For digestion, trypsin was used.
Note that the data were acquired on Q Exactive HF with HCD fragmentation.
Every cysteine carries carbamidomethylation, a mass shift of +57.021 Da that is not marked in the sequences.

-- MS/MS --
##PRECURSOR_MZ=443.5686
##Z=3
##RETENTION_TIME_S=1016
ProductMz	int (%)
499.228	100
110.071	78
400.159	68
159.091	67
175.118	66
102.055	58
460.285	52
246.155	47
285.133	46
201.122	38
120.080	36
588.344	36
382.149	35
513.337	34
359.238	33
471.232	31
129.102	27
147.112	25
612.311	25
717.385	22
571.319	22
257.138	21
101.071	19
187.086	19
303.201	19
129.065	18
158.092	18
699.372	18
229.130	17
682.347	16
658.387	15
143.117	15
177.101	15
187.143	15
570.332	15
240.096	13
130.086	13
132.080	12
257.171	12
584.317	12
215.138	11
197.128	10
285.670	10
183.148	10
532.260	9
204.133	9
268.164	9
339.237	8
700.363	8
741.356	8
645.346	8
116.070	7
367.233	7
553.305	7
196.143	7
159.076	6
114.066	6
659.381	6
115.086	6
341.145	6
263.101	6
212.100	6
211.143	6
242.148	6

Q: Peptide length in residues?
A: The peptide is 11 residues long.

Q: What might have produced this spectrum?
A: HFDVIEQTLAR (secure)

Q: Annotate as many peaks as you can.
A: Imm-Q = 101.071, Imm-E = 102.055, Imm-H = 110.071, Imm-F = 120.080, y1-NH3 = 158.092, y1 = 175.118, internal-TL-CO = 187.143, internal-TL-H2O = 197.128, internal-TL = 215.138, y2-NH3 = 229.130, y2 = 246.155, a2 = 257.138, internal-FD = 263.101, b2 = 285.133, y5-H2O^2 = 285.670, y3 = 359.238, b3-H2O = 382.149, b3 = 400.159, y4 = 460.285, a4 = 471.232, b4 = 499.228, y5-H2O = 570.332, y5-NH3 = 571.319, a5 = 584.317, y5 = 588.344, b5 = 612.311, y6-H2O = 699.372, y6-NH3 = 700.363, y6 = 717.385, b6 = 741.356

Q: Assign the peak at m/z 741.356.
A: Ion b6 is the peak at m/z 741.356: the first 6 residues (HFDVIE), charge 1+.

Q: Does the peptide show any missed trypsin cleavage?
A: No, none.